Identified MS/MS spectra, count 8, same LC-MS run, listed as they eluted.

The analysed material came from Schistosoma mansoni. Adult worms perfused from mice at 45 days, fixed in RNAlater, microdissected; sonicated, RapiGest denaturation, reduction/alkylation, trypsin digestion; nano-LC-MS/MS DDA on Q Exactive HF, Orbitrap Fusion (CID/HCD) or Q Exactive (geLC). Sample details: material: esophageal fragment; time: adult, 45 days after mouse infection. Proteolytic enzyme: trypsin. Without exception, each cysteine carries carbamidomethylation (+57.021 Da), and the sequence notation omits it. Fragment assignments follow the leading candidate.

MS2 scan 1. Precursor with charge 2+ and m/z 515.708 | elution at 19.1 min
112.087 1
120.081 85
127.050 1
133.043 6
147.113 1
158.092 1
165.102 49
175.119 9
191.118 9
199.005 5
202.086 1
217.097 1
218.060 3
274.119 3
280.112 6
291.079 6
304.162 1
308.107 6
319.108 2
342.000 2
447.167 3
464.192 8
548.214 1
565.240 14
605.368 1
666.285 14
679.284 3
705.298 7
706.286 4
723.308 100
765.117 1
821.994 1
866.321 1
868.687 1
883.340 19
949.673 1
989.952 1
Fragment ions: 112.087 -> imm. R-NH3, 120.081 -> imm. F, 133.043 -> imm. C(cam), 158.092 -> y1-NH3, 175.119 -> y1, 218.060 -> internal-CG, 274.119 -> y4-H2O++, 280.112 -> a2, 304.162 -> y2, 308.107 -> b2, 319.108 -> internal-CGT, 447.167 -> y3-NH3, 464.192 -> y3, 548.214 -> y4-NH3, 565.240 -> y4, 666.285 -> y5, 705.298 -> y6-H2O, 706.286 -> y6-NH3, 723.308 -> y6, 866.321 -> y7-NH3, 883.340 -> y7
Proposed peptides:
1. FCGTTCER (99%)
Formula: C40H63N13O15S2 | Monoisotopic mass: 1029.4008 Da | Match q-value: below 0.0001 | Stretches of unproven order: none

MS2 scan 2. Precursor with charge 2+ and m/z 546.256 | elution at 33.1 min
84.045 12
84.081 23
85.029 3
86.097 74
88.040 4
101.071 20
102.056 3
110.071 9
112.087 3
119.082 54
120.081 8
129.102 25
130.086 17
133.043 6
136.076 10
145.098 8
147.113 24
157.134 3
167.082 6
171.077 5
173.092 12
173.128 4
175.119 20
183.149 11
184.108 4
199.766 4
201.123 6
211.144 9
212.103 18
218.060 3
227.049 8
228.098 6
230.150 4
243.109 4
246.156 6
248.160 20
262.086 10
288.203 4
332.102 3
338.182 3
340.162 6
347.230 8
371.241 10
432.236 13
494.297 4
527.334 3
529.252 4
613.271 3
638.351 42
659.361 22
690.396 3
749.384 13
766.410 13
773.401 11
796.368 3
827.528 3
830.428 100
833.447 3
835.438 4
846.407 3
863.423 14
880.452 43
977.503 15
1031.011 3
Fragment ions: 86.097 -> imm. L/I, 112.087 -> imm. R-NH3, 133.043 -> imm. C(cam), 175.119 -> y1, 246.156 -> y2, 262.086 -> b2, 332.102 -> internal-CGN, 432.236 -> y3, 529.252 -> y4-NH3, 659.361 -> y5, 773.401 -> y6, 830.428 -> y7
Proposed peptides:
1. TCGNINWAR (99%)
Formula: C45H70N16O14S | Monoisotopic mass: 1090.4978 Da | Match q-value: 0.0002 | Stretches of unproven order: T1-C2, I5-N6

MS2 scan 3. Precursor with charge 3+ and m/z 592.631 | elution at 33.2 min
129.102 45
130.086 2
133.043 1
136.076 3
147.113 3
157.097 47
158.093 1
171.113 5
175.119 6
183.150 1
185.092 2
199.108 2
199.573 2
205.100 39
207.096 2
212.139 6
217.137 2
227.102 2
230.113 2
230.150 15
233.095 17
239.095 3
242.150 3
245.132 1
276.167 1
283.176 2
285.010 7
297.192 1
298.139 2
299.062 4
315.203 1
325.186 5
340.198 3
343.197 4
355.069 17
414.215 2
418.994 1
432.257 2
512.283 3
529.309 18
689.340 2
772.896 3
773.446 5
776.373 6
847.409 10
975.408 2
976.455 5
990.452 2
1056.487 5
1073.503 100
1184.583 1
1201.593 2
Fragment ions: 133.043 -> imm. C(cam), 158.093 -> y1-NH3, 171.113 -> internal-LG, 175.119 -> y1, 199.108 -> internal-PE-CO, 205.100 -> a2, 212.139 -> internal-TK-H2O, 217.137 -> internal-ML-CO, 227.102 -> internal-PE, 230.113 -> internal-GAT, 230.150 -> internal-TK, 233.095 -> b2, 242.150 -> internal-LGA, 245.132 -> internal-ML, 298.139 -> internal-PEA, 343.197 -> internal-LGAT, 432.257 -> y4, 512.283 -> y5-NH3, 529.309 -> y5, 689.340 -> y6, 776.373 -> y7, 847.409 -> y8, 976.455 -> y9, 1056.487 -> y10-NH3, 1073.503 -> y10, 1184.583 -> y11-NH3, 1201.593 -> y11
Proposed peptides:
1. TMLGATKPEASCPGSIR (99%)
Formula: C73H126N22O25S2 | Monoisotopic mass: 1774.8706 Da | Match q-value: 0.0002 | Stretches of unproven order: T1-M2, L3-T6, G14-I16

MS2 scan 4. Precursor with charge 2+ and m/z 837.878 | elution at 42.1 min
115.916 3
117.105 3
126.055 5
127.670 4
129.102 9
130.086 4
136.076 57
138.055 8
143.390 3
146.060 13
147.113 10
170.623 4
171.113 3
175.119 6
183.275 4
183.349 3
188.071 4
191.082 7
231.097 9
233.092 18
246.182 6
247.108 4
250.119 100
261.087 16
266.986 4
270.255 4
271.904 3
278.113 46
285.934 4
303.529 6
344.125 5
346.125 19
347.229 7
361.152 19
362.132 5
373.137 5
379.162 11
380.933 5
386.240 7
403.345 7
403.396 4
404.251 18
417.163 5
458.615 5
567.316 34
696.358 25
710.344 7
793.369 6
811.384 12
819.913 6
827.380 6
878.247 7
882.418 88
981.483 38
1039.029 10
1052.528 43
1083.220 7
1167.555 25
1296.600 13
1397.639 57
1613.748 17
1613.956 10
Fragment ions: 129.102 -> y1-H2O, 130.086 -> y1-NH3, 136.076 -> imm. Y, 147.113 -> y1, 171.113 -> internal-AV, 231.097 -> internal-TE, 246.182 -> y2, 250.119 -> a2, 261.087 -> b2-NH3, 278.113 -> b2, 346.125 -> internal-TED, 347.229 -> y3, 361.152 -> b3-H2O, 362.132 -> b3-NH3, 379.162 -> b3, 386.240 -> y4-H2O, 404.251 -> y4, 417.163 -> internal-TEDA, 567.316 -> y5, 696.358 -> y6, 793.369 -> y7-H2O, 811.384 -> y7, 882.418 -> y8, 981.483 -> y9, 1052.528 -> y10, 1167.555 -> y11, 1296.600 -> y12, 1397.639 -> y13
Proposed peptides:
1. NYTEDAVADEYGTVK (99%)
Formula: C72H107N17O29 | Monoisotopic mass: 1673.7421 Da | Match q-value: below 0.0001 | Stretches of unproven order: N1-Y2

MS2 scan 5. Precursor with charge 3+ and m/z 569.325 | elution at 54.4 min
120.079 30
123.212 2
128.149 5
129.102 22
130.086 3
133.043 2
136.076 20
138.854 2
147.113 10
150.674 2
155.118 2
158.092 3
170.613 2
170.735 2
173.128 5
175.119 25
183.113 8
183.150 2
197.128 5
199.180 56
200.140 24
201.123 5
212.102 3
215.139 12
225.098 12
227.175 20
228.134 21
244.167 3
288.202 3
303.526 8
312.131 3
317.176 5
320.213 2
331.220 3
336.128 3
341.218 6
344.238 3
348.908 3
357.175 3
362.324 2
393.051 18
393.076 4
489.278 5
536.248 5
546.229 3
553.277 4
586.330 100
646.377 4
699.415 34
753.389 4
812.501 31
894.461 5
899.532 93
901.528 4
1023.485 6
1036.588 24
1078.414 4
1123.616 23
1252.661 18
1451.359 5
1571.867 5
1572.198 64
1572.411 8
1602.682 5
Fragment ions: 158.092 -> y1-NH3, 173.128 -> internal-SL-CO, 175.119 -> y1, 183.113 -> internal-SL-H2O, 199.180 -> a2, 200.140 -> internal-LN-CO, 201.123 -> internal-SL, 212.102 -> internal-PN, 225.098 -> internal-SH, 227.175 -> b2, 228.134 -> internal-LN, 288.202 -> y2, 312.131 -> internal-SHS, 341.218 -> b3, 357.175 -> internal-NIE, 489.278 -> y4, 586.330 -> y5, 699.415 -> y6, 812.501 -> y7, 894.461 -> b8, 899.532 -> y8, 1036.588 -> y9, 1123.616 -> y10, 1252.661 -> y11
Proposed peptides:
1. ILNIESHSLLPNSLR (99%)
Formula: C75H128N22O23 | Monoisotopic mass: 1704.9523 Da | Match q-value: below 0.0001 | Stretches of unproven order: N12-S13

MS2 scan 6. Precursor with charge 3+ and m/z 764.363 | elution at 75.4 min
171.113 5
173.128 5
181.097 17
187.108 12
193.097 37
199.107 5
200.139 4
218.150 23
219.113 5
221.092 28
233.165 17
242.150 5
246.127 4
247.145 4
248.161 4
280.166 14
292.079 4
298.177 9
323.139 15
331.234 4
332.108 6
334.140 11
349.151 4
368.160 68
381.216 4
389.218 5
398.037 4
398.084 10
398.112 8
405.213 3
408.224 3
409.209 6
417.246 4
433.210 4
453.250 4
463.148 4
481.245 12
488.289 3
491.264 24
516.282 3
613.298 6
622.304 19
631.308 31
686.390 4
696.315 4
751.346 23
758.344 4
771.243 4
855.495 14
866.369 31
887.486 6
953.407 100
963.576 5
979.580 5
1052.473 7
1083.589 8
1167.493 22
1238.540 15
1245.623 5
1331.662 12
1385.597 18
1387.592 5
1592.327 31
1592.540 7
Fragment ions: 171.113 -> internal-PT-CO, 181.097 -> internal-PT-H2O, 187.108 -> internal-VS, 193.097 -> a2, 199.107 -> internal-PT, 200.139 -> y2-H2O, 218.150 -> y2, 219.113 -> internal-FA, 221.092 -> b2, 242.150 -> internal-IQ, 247.145 -> internal-VF, 280.166 -> internal-PTV-H2O, 292.079 -> internal-MC, 298.177 -> internal-PTV, 331.234 -> y3, 332.108 -> internal-SDE, 334.140 -> internal-FAD, 368.160 -> b3, 389.218 -> internal-FIQ, 433.210 -> internal-VFAD, 453.250 -> a4, 463.148 -> internal-SDEM, 481.245 -> b4, 491.264 -> y4, 516.282 -> internal-PTVFA, 622.304 -> y5, 631.308 -> internal-PTVFAD, 751.346 -> y6, 866.369 -> y7, 953.407 -> y8, 1052.473 -> y9, 1167.493 -> y10, 1238.540 -> y11, 1385.597 -> y12
Proposed peptides:
1. GYFIQPTVFADVSDEMCIAK (99%)
Formula: C103H155N23O32S2 | Monoisotopic mass: 2290.0650 Da | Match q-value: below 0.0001 | Stretches of unproven order: G1-Y2, Q5-V8, A19-K20

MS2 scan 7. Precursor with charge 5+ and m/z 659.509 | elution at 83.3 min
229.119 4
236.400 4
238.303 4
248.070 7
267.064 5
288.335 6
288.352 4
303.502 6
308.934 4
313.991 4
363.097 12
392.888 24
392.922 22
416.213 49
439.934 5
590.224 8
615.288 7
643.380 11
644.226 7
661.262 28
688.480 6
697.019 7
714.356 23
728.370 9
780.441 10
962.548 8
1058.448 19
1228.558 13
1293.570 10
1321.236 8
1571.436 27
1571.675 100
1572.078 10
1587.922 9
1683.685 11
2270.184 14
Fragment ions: 248.070 -> b2, 363.097 -> b3, 416.213 -> y4, 590.224 -> b5, 643.380 -> y6, 644.226 -> b6-NH3, 661.262 -> b6, 780.441 -> y7
Proposed peptides:
1. SCDLNAYETFRDFFDAVIADYHKVPDGK (90%)
Formula: C148H213N37O47S | Monoisotopic mass: 3292.5135 Da | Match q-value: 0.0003 | Stretches of unproven order: S1-C2, L4-N5, Y7-Y21, K23-V24, P25-K28

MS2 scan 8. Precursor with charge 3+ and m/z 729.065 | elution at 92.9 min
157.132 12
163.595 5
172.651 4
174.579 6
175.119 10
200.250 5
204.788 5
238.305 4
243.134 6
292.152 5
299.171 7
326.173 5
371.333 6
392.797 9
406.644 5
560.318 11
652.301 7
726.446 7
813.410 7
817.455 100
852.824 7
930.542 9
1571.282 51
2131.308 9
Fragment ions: 157.132 -> a2, 175.119 -> y1, 243.134 -> internal-IE, 299.171 -> b3, 560.318 -> y5, 813.410 -> b8, 817.455 -> y8, 930.542 -> y9
Proposed peptides:
1. ALNDTAVQVIETISGLSNALR (90%)
Formula: C93H161N27O33 | Monoisotopic mass: 2184.1750 Da | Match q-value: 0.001 | Stretches of unproven order: A1-N3, D4-Q8, V9-T12, S14-L16, S17-L20